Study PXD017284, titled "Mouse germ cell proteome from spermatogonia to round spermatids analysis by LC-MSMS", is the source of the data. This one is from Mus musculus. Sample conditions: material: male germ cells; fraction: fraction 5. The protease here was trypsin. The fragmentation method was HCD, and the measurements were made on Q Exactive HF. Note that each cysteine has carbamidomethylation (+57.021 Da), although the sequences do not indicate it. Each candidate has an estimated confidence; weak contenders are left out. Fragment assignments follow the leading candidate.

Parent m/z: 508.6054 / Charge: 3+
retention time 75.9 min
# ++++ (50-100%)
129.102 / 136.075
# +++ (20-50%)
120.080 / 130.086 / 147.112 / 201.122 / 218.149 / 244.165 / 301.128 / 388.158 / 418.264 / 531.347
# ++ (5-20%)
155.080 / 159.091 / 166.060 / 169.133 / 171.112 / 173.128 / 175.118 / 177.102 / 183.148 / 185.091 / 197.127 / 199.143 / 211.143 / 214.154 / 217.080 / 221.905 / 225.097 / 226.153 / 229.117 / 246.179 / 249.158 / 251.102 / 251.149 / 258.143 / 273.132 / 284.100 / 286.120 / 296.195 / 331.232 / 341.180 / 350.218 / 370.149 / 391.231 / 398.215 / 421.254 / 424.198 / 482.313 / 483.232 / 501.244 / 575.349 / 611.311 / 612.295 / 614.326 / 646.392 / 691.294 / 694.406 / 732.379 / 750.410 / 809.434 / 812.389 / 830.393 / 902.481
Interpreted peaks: 136.08 = Y immonium | 129.10 = y_1-H2O | 418.26 = y_4 | 301.13 = b_2 | 201.12 = y_2-NH3 | 147.11 = y_1 | 531.35 = y_5 | 218.15 = y_2 | 130.09 = y_1-NH3 | 388.16 = b_3 | 483.23 = b_4-H2O | 694.41 = y_6 | 614.33 = b_5 | 501.24 = b_4 | 809.43 = y_7 | 370.15 = b_3-H2O | 830.39 = b_7 | 331.23 = y_3 | 217.08 = TD internal | 225.10 = HS internal | 812.39 = b_7-H2O | 273.13 = a_2
Matches:
1. YHSLLTDYISLAK (confidence 0.99)
PTMs: none
Formula: C71H110N16O21
Precursor mass error: -5.8 ppm
Intensity explained: 55%
Cleavages seen: 11 of 12
Observed mass: 1522.794 Da